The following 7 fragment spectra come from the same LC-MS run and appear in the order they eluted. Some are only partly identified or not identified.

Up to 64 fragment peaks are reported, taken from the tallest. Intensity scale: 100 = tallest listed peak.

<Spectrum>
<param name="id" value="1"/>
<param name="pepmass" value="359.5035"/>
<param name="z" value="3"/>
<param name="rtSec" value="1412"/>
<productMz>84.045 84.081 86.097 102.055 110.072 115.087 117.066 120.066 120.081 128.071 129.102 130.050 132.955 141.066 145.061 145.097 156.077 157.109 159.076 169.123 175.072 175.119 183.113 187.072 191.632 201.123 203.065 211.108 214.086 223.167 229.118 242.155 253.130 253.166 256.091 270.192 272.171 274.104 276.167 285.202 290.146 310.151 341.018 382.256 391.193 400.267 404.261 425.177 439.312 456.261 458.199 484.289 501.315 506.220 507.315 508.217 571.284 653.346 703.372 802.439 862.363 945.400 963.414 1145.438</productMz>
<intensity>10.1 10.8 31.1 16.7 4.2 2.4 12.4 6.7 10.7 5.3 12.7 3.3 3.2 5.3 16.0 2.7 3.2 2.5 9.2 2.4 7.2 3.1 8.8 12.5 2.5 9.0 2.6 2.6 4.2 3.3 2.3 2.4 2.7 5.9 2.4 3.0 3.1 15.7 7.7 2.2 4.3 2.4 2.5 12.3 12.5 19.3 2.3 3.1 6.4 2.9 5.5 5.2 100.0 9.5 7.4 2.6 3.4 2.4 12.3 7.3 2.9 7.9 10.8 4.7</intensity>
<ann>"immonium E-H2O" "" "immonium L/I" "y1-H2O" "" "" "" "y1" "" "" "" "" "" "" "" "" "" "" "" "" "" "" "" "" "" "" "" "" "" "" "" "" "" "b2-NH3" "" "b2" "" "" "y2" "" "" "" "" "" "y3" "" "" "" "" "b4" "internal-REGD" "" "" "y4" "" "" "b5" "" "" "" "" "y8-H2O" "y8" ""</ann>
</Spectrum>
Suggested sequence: IREGDDDRT (99%)
Bonds covered: 7 of 8
Taxon: Homo sapiens

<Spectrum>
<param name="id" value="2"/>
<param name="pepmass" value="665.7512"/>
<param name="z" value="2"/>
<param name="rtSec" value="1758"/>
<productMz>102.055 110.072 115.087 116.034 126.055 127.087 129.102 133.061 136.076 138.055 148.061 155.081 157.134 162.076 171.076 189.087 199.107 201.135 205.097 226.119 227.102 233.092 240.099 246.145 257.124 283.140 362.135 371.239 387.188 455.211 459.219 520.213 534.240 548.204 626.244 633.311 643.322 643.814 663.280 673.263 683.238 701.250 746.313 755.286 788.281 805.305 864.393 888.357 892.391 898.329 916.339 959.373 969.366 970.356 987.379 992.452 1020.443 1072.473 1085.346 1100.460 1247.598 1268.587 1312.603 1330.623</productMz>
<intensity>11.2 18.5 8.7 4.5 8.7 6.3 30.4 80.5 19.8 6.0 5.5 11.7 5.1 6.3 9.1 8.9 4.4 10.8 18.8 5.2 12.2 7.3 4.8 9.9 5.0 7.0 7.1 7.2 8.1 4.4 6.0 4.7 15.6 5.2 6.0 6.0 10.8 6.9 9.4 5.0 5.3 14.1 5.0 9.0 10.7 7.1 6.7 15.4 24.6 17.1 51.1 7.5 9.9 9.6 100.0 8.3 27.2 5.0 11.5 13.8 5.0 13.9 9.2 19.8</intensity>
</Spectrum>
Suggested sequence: no confident match

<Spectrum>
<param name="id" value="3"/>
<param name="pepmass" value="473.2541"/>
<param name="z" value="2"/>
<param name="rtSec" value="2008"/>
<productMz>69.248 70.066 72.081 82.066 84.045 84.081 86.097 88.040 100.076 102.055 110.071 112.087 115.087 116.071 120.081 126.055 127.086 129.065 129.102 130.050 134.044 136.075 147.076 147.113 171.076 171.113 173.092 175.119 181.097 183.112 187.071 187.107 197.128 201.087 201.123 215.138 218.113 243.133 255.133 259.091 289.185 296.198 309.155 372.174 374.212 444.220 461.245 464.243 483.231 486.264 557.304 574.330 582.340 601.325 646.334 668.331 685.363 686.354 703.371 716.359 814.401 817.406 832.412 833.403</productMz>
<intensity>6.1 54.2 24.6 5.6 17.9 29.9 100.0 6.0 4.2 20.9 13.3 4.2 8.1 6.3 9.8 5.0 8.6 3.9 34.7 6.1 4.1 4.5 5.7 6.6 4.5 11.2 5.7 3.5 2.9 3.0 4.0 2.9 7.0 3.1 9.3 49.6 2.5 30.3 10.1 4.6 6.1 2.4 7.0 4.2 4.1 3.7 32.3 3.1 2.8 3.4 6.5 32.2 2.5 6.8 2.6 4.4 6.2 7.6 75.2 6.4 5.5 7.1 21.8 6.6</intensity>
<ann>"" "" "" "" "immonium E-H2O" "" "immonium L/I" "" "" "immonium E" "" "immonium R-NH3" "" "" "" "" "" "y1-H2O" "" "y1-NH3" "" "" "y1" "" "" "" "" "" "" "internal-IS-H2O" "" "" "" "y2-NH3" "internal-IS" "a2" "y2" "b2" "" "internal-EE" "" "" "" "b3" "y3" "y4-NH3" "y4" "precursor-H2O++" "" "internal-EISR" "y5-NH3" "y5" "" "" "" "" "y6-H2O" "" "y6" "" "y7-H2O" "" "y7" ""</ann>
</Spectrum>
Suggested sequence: LEEISRAQ (99%)
Bonds covered: 7 of 7
Taxon: Homo sapiens

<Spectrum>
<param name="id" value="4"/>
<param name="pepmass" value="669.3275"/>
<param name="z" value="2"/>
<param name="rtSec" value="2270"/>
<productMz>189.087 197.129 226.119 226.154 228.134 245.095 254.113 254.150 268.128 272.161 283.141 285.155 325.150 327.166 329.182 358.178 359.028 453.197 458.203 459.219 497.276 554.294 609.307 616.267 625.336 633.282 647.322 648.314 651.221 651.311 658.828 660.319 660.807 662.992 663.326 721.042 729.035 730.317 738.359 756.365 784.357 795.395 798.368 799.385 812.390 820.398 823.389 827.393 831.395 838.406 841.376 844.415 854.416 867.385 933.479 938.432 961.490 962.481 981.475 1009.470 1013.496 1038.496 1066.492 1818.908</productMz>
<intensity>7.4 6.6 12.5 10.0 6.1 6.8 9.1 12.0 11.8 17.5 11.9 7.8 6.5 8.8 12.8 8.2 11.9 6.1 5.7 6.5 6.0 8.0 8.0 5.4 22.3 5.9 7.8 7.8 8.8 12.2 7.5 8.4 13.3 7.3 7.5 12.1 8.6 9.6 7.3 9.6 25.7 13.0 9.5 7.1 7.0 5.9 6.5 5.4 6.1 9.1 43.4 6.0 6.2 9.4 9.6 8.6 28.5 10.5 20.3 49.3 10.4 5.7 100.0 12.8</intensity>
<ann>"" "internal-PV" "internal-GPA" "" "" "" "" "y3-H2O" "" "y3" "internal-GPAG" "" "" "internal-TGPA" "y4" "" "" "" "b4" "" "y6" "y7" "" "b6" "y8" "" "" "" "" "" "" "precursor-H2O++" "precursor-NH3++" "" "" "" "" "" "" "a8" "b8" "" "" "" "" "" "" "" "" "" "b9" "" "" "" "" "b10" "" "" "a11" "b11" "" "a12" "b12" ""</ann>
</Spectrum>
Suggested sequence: DRGETGPAGPAGPVG (99%)
Bonds covered: 8 of 14
Taxon: Homo sapiens

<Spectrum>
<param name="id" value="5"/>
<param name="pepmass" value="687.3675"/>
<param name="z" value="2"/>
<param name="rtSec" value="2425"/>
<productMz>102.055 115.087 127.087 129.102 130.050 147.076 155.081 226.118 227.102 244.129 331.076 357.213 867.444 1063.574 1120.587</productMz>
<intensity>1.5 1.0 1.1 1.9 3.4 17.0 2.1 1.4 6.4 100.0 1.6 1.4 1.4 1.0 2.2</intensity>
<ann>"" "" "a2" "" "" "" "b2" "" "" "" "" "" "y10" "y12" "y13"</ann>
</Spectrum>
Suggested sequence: GPVGPVGARGPAGPQG (90%)
Bonds covered: 4 of 15
Taxon: Homo sapiens

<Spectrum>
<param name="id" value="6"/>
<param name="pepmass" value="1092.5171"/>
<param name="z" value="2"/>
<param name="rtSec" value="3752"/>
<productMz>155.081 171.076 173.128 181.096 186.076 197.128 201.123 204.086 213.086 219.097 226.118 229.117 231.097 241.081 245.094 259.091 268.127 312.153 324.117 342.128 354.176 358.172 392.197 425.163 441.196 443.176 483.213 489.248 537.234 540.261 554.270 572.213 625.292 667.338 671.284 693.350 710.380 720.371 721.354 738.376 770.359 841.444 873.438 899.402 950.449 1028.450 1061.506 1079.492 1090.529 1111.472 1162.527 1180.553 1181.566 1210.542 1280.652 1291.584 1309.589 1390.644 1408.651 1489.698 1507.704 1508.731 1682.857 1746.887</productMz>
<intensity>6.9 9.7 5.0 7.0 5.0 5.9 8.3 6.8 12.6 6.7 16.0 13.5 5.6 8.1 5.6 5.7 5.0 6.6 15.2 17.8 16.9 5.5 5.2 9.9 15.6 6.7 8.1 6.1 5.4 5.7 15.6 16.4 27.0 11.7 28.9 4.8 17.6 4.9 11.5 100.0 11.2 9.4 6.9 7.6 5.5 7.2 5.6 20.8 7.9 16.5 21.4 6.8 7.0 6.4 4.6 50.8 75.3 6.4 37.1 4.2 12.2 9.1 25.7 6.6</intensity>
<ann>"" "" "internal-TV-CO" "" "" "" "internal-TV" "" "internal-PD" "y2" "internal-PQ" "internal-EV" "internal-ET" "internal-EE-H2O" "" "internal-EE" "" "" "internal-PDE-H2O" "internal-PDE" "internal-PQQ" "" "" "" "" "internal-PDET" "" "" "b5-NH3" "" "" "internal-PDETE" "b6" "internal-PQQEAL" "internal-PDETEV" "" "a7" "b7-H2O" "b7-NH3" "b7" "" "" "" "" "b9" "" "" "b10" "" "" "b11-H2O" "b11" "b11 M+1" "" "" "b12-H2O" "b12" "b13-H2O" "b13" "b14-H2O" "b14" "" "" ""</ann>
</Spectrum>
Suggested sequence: APQQEALPDETEVVEETVAE (90%)
Bonds covered: 9 of 19
Taxon: Homo sapiens

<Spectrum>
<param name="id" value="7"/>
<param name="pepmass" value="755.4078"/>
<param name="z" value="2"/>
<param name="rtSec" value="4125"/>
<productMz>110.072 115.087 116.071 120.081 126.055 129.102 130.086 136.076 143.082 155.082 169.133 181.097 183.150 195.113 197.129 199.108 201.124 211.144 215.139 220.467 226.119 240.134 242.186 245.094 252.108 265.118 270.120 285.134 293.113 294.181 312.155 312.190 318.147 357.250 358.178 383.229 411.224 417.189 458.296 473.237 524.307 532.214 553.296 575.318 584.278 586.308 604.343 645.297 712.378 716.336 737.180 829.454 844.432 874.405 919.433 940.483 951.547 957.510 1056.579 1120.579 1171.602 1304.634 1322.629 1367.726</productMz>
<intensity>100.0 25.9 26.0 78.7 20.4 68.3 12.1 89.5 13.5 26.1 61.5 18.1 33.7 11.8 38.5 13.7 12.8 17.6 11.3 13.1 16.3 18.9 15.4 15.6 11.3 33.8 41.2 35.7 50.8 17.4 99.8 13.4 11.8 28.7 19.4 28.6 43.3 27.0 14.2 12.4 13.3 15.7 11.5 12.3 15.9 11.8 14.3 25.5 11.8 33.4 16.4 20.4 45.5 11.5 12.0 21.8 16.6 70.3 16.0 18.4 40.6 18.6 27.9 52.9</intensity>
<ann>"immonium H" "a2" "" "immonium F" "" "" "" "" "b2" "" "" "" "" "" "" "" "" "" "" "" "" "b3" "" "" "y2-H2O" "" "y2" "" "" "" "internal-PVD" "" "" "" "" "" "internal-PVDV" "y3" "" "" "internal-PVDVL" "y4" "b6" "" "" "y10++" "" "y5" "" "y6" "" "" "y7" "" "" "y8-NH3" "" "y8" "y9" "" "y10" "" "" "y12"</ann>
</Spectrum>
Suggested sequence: AAPVDVLKALDFHN (99%)
Bonds covered: 11 of 13
Taxon: Homo sapiens

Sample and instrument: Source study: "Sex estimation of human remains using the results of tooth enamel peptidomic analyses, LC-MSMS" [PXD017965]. Sample origin: Homo sapiens. Recorded for this sample: material: tooth enamel (archaeological remains). No enzymatic digestion preceded the measurement of these peptides. Spectra from Q Exactive.